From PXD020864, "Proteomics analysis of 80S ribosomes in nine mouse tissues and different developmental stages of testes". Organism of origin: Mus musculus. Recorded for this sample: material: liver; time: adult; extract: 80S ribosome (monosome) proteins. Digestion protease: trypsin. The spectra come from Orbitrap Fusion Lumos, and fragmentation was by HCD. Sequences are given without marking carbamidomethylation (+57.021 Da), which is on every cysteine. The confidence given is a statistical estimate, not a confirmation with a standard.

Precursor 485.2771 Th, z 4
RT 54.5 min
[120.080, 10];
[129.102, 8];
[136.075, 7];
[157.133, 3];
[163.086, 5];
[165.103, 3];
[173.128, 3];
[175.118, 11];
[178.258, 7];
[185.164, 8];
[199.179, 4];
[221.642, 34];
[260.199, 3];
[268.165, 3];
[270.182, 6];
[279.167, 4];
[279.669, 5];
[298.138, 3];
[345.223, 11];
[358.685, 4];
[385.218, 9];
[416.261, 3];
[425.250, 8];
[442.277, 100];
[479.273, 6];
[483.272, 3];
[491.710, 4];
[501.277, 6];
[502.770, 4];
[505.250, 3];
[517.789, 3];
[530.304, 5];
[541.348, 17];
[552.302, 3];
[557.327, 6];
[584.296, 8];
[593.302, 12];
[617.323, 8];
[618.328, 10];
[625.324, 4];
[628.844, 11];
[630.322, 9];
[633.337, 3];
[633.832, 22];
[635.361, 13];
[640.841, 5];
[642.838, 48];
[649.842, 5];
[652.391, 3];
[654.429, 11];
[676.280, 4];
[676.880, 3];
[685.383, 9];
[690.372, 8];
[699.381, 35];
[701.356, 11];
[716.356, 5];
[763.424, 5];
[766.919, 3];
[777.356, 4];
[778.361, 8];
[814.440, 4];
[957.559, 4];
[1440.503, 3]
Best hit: RIDLHKGDYSVLVPGLR
Conf.: 99%
Mass error: -2.8 ppm; Backbone bonds with an ion: 8 of 16; Protein match: Prolow-density lipoprotein receptor-related protein 1 (Lrp1, Q91ZX7); Protein positions: 1282-1298
Peaks accounted for: 136.08 imm(Y) | 175.12 y1+ | 221.64 y4++ | 268.17 internal-PGL | 345.22 y3+ | 385.22 b3+ | 425.25 y4-NH3+ | 442.28 y4+ | 541.35 y5+ | 584.30 b10-H2O++ | 593.30 b10++ | 633.83 b11-H2O++ | 635.36 b5+ | 642.84 b11++ | 654.43 y6+ | 690.37 b12-H2O++ | 699.38 b12++